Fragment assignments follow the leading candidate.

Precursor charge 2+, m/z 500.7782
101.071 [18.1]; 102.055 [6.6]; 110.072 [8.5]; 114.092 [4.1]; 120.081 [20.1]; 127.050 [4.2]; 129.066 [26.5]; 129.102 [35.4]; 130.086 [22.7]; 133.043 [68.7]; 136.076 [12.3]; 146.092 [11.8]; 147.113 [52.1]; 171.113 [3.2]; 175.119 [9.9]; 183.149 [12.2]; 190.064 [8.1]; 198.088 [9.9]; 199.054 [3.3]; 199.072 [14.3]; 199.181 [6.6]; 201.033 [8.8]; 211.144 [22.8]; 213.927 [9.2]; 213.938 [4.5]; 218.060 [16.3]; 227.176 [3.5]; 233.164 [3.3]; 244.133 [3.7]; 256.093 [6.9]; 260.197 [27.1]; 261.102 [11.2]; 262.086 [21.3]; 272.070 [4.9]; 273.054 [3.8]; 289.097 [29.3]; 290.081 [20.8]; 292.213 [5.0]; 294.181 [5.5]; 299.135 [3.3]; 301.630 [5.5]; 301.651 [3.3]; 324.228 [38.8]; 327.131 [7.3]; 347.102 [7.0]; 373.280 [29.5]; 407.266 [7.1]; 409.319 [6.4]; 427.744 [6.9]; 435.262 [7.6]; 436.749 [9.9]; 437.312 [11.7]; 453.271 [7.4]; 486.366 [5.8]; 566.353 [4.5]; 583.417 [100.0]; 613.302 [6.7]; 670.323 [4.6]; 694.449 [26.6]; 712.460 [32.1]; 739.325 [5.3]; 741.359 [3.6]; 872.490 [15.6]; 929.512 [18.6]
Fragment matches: 583.417 y5, 133.043 imm C(cam), 147.113 y1, 324.228 internal PIL, 129.102 y1-H2O, 712.460 y6, 373.280 y3, 289.097 b3, 260.197 y2, 694.449 y6-H2O, 129.066 b2, 211.144 internal PI, 130.086 y1-NH3, 262.086 internal C(cam)E-CO, 290.081 internal C(cam)E, 929.512 y8, 101.071 a2, 218.060 internal GC(cam), 872.490 y7, 183.149 internal PI-CO, 437.312 internal PILI, 261.102 a3, 436.749 y7++, 190.064 internal GC(cam)-CO, 453.271 internal EPIL, 347.102 internal GC(cam)E, 427.744 y7-H2O++, 199.181 internal IL-CO, 102.055 imm E, 486.366 y4, 292.213 y5++, 272.070 internal C(cam)E-H2O, 741.359 b7, 227.176 internal IL
Plausible peptides: {"AGC(cam)EPILIK": "confident, 99%"}
Elemental formula: C44H77N11O13S; Matched intensity: 78%; Bonds covered: 8 of 8; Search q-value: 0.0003; Residues the ladder does not order: none

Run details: The sample was prepared from Xenopus laevis. The sample: material: calvaria bone (frontoparietal); time: stage NF60 (metamorphic tadpole). The proteins had been digested by trypsin. The spectra come from Q Exactive HF-X, and fragmentation was by HCD.